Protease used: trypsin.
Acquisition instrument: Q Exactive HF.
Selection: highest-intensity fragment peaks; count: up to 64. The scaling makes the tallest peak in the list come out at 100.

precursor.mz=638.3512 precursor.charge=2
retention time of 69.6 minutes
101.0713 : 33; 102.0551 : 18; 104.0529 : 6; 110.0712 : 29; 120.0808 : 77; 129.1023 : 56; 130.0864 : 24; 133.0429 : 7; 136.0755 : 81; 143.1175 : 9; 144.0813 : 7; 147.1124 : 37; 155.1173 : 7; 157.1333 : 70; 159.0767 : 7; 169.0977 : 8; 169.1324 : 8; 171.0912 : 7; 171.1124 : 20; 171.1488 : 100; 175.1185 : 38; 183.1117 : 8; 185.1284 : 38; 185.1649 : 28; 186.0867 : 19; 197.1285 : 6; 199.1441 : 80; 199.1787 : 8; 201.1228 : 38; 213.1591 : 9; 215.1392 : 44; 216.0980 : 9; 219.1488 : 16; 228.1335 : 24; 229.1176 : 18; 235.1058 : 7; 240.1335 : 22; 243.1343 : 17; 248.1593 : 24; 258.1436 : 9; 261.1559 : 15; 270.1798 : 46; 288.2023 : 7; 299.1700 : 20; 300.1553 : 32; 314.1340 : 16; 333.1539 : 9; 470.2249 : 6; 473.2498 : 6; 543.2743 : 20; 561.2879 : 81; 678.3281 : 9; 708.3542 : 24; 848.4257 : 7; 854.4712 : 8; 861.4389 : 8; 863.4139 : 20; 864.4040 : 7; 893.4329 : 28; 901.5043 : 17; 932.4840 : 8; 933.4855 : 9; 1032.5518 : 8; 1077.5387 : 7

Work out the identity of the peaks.
120.0808 -> F immonium, 129.1023 -> y_1-H2O, 130.0864 -> y_1-NH3, 147.1124 -> y_1, 171.1488 -> a_2, 199.1441 -> b_2, 248.1593 -> y_2, 270.1798 -> b_3, 299.1700 -> int. AIN, 314.1340 -> int. PTD, 333.1539 -> int. NAF, 543.2743 -> y_5-H2O, 561.2879 -> y_5, 708.3542 -> y_6, 893.4329 -> y_8

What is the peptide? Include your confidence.
VVAINAFPTDTK - secure, 99%